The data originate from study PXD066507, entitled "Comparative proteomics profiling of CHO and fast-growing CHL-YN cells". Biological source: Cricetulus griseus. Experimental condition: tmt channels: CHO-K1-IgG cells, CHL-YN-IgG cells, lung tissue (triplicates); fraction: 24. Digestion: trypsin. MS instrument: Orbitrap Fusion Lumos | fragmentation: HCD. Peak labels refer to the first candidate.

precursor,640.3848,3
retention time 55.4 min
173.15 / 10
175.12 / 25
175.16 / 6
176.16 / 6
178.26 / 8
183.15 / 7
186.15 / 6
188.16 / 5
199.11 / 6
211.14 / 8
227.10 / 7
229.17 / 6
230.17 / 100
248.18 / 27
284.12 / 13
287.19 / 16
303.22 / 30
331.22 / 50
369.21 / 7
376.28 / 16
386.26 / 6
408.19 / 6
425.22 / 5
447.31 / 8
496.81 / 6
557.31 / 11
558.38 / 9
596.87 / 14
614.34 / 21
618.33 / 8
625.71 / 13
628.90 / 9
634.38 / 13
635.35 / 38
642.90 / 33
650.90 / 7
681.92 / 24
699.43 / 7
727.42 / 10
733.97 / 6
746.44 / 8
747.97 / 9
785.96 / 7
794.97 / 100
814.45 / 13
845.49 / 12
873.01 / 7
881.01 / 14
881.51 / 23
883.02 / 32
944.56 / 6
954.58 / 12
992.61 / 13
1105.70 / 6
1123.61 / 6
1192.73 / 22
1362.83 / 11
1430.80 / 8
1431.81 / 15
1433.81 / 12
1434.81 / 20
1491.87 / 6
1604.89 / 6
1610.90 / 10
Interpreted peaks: intact tag (230.17); y12²⁺ (794.97); b1 (331.22); y5 (635.35); b8²⁺ (642.90); a1 (303.22); y1 (175.12); y10²⁺ (681.92); y8 (1192.73); b4 (614.34); y8²⁺ (596.87); precursor-H2O³⁺ (634.38); int PEG (284.12); y6 (992.61); b6 (814.45); b3 (557.31); y10 (1362.83); b5 (727.42); b10²⁺ (747.97); int SIK(+229.16) (558.38); y11²⁺ (746.44); int PL (211.14); y5-NH3 (618.33); int PE (227.10); y12-H2O²⁺ (785.96); a5 (699.43); int PL-CO (183.15); int PE-CO (199.11); y7 (1105.70); y11 (1491.87); y3-NH3 (408.19); y6²⁺ (496.81); y3 (425.22)
Plausible peptides: {"(+229.16)-TPEGISIK(+229.16)PLYSR": "almost certain, 99%"}
Theoretical neutral mass: 1918.1293 Da
Error: +1.7 ppm
Intensity explained: 65%
Bonds covered: 10 of 12
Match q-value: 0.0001
Order taken from the database: P9-L10, Y11-S12